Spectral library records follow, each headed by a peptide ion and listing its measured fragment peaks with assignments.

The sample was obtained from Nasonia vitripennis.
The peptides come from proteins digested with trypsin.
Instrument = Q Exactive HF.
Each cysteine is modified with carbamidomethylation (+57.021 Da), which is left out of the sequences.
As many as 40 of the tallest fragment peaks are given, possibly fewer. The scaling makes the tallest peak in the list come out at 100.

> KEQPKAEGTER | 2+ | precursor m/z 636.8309
(110.0718,6),
(129.1027,30),
(175.1195,13) "y1",
(195.1129,10),
(212.1400,12),
(215.1176,5),
(240.1352,11) "b2-H2O",
(258.1082,5) "int. EQ",
(258.1428,3) "b2",
(351.1664,6),
(368.1940,17) "b3-H2O",
(369.1774,6) "b3-NH3",
(380.9543,3),
(386.2036,28) "b3",
(444.2368,4) "y8 2+",
(462.2334,14) "y4",
(499.2571,32) "y9-H2O 2+",
(499.7513,40) "y9-NH3 2+",
(508.2652,13) "y9 2+",
(563.7753,4) "y10-H2O 2+",
(572.2405,4),
(572.7866,23) "y10 2+",
(591.2742,4) "y5",
(619.3163,4),
(627.2851,5),
(627.8167,4),
(628.3170,38) "p-NH3 2+",
(662.3127,14) "y6",
(790.4044,5) "y7",
(887.4598,100) "y8",
(1015.5210,12) "y9",
(1125.4530,4),
(1144.5651,13) "y10"
Probability: 99%

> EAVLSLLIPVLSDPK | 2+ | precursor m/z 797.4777
(120.0809,11),
(129.1019,7) "y1-H2O",
(136.0757,8),
(173.0920,11) "a2",
(183.0765,9) "b2-H2O",
(185.1644,7),
(197.1283,9) "int. PV",
(201.0869,62) "b2",
(201.1221,26) "int. LS",
(229.1183,8),
(244.1653,32) "y2",
(254.1494,13),
(282.1435,14) "b3-H2O",
(296.1962,7) "int. LSL-H2O",
(300.1547,49) "b3",
(310.2119,10) "int. IPV",
(314.2069,13) "int. LSL",
(383.1912,18),
(413.2343,8) "b4",
(427.2967,8),
(446.2246,9) "y4",
(464.2488,7),
(482.2602,28) "b5-H2O",
(496.2721,8),
(500.2734,7) "b5",
(512.2701,57) "int. PVLSD",
(559.3066,12) "y5",
(595.3417,14) "b6-H2O",
(613.3552,11) "b6",
(625.3560,16),
(708.4263,8) "b7-H2O",
(726.4388,9) "b7",
(755.4282,100) "y7",
(868.5125,51) "y8",
(881.4931,26),
(981.5969,54) "y9",
(1067.6038,7),
(1094.6786,21) "y10",
(1181.7113,39) "y11",
(1294.8020,18) "y12"
Probability: 99%

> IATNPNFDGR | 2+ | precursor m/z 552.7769
(84.0447,11),
(84.0812,11),
(86.0969,61) "imm(L/I)",
(87.0558,14) "imm(N)",
(88.0398,27) "imm(D)",
(110.0716,42),
(120.0809,83) "imm(F)",
(129.1023,23),
(130.0652,18),
(136.0756,48),
(147.1128,10),
(157.1333,23) "a2",
(175.0867,18),
(175.1187,30) "y1",
(185.1282,29) "b2",
(216.0965,13),
(217.0970,25),
(232.1399,20) "y2",
(234.1234,100),
(237.1228,39),
(246.1565,15),
(249.1595,12),
(262.1184,26),
(353.1692,23) "y6 2+",
(369.7032,17),
(374.2136,33),
(449.7207,18),
(485.2476,12),
(502.2730,54),
(507.2299,17),
(561.2751,9),
(564.7443,31),
(601.3417,48),
(646.2799,18),
(696.8015,23),
(705.3315,61) "y6",
(738.3995,23),
(819.3772,14) "y7",
(830.4543,12),
(920.4169,20) "y8"
Probability: 99%

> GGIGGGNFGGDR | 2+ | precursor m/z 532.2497
(74.0607,9),
(84.0445,4),
(84.0813,9),
(86.0969,100) "imm(L/I)",
(110.0714,14),
(120.0808,5) "imm(F)",
(129.1021,22),
(130.0856,4),
(136.0755,10),
(143.1179,7) "int. GI-CO",
(147.1124,7),
(159.0753,5),
(171.1126,10) "int. GI",
(175.1188,25) "y1",
(183.1483,5),
(187.0709,15),
(187.1431,4),
(199.1075,5),
(200.1395,6) "a3",
(228.1335,9) "b3",
(284.1707,11),
(317.1904,4),
(389.2390,21),
(404.1890,13) "y4",
(430.2769,8),
(439.7636,8),
(481.2218,8),
(522.2827,5),
(523.2413,7) "p-H2O 2+",
(551.2559,7) "y5",
(567.3364,13),
(665.2903,4),
(680.4193,5),
(722.3182,9) "y7",
(777.4771,18),
(778.4678,4),
(779.3412,22) "y8",
(820.4209,5),
(836.3634,57) "y9",
(864.3837,7)
Probability: 99%

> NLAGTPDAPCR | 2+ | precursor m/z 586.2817
(84.0812,19),
(86.0968,41) "imm(L/I)",
(104.0529,14),
(110.0714,47),
(129.1022,43),
(130.0862,13),
(136.0754,9),
(147.1123,30),
(155.1175,10),
(166.0608,60),
(173.1281,9),
(175.1184,12) "y1",
(183.1128,15),
(200.1390,100) "a2",
(223.1548,24),
(228.1336,67) "b2",
(234.1228,31),
(234.1452,15),
(251.1497,97),
(299.1710,26) "b3",
(305.1814,12),
(338.1804,10) "b4-H2O",
(358.1621,14) "y6 2+",
(399.6818,9) "y7-H2O 2+",
(432.2016,9) "y3",
(503.2383,49) "y4",
(520.7701,31),
(529.7761,65),
(568.7980,9),
(577.3168,22),
(606.3397,12),
(715.3179,70) "y6",
(721.3691,10),
(834.4549,19),
(835.4467,9),
(873.3858,48) "y8",
(906.4457,10),
(921.4862,85),
(926.4086,12) "y9-H2O",
(944.4245,58) "y9"
Probability: 99%